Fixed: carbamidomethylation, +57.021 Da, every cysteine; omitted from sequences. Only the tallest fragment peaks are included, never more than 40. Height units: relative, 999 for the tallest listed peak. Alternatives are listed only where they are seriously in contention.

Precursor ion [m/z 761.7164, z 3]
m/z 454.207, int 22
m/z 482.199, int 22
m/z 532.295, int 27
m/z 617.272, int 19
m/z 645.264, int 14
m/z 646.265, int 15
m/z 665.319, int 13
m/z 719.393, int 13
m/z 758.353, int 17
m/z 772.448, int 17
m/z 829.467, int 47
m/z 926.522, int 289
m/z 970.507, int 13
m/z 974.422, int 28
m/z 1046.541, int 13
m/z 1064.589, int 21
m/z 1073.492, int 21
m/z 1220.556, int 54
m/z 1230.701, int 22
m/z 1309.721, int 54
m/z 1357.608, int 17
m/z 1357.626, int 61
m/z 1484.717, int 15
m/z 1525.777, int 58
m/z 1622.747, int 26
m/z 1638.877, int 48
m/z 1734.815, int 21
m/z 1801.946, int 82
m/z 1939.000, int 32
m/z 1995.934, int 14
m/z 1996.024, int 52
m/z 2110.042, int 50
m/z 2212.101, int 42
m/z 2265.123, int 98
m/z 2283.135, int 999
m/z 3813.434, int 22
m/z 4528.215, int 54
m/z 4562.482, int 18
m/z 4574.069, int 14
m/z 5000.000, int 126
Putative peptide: ATDGHYITDVFHPGLQGWIR
Estimated confidence: 50%
Next best: ATDGHYITDVFHPGLQGWLR (confidence 50%)
These differ only by I and L, which have the same mass.
Identified fragments for the leading candidate: 772.448 -> y6, 829.467 -> y7, 926.522 -> y8, 532.295 -> y9^2, 1309.721 -> y11, 1638.877 -> y14, 1801.946 -> y15, 1939.000 -> y16, 1996.024 -> y17, 2212.101 -> y19, 482.199 -> b5, 645.264 -> b6, 758.353 -> b7, 974.422 -> b9, 1073.492 -> b10, 1220.556 -> b11, 1357.626 -> b12, 1995.934 -> b18, 1734.815 -> b16-18, 454.207 -> a5, 617.272 -> a6, 2283.135 -> p

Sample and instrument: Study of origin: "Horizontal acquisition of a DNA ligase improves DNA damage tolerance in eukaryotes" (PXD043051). The sample was taken from Adineta vaga. Recorded for this sample: material: whole animal soluble protein extract. Digestion was done with trypsin. The peptides were measured on timsTOF Pro.